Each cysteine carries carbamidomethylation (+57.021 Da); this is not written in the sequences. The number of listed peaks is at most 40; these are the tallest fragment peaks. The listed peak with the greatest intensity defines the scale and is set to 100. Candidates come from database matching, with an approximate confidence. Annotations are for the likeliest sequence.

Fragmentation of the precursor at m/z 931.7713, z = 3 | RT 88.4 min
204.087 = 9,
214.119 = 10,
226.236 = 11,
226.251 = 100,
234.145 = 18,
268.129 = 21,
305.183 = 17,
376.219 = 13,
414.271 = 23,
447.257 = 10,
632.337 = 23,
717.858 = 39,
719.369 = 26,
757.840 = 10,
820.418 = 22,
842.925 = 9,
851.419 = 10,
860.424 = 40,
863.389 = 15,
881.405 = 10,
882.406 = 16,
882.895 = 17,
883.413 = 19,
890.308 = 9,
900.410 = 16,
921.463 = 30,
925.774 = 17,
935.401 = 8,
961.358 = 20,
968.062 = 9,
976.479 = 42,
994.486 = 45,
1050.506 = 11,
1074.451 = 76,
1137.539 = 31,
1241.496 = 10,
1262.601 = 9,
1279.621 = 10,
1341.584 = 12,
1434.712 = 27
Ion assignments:
* 214.119 = internal AAA
* 234.145 = y2
* 305.183 = y3
* 376.219 = y4
* 447.257 = y5
* 632.337 = y8
* 717.858 = y16^2
* 719.369 = y9
* 820.418 = y10
* 851.419 = y19-18^2
* 860.424 = y19^2
* 863.389 = b10-98
* 921.463 = y11
* 961.358 = b10
* 976.479 = b11-98
* 1050.506 = y12
* 1074.451 = b11
* 1137.539 = y13
* 1341.584 = b14-18
* 1434.712 = y16
Assignment: APDPGGS(ph)GEILPSTPSLSETTSGGAAAASK - weak, 45%; else APDPGGSGEILPST(ph)PSLSETTSGGAAAASK - very weak, 20%; else APDPGGSGEILPS(ph)TPSLSETTSGGAAAASK - very weak, 15%; else APDPGGSGEILPSTPS(ph)LSETTSGGAAAASK - very weak, 5%
Organism: Arabidopsis thaliana | Measured neutral mass: 2792.292 Da

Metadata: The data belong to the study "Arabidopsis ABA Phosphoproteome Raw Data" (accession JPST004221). Sample from Arabidopsis thaliana. Sample details: strain: Col-0; genotype: wild type; material: shoot; treatment: abscisic acid (ABA); dose: 50 µM; time: 90 min; extract: phosphopeptide enrichment (HAMMOC). Proteins were cut into peptides with trypsin. The instrument in this experiment was Q Exactive; ions were fragmented by HCD.